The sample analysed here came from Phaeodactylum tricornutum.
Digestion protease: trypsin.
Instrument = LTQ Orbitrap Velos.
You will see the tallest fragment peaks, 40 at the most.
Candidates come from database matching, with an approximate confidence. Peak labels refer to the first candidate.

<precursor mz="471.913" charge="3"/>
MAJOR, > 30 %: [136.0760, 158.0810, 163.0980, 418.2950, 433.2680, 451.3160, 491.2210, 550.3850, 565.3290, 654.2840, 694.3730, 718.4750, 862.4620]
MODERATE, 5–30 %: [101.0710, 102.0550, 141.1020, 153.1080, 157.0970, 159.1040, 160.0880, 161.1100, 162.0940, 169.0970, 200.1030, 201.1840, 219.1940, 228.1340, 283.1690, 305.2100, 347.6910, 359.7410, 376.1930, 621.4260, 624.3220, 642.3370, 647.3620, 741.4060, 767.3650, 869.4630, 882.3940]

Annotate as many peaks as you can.
- y3 +NSR, 376.1930
- y4 +D, 491.2210
- y5 +Y, 654.2840
- y6 +L, 767.3650
- y7 +D, 882.3940
- b1 +[+304.2054]-Q, 433.2680
- b3 +VD, 647.3620
- immonium Q, 101.0710
- immonium Y, 136.0760
- cleaved tag, 305.2100

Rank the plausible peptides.
[+304.2054]-QVDLYDNSR - 0.99

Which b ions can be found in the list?
b1 and b3.

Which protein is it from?
ATP-dependent zinc metalloprotease FtsH (ftsH, A0A6B9XNC3), residues 65 to 73.

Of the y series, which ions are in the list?
y3, y4, y5, y6 and y7.

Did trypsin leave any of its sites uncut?
No.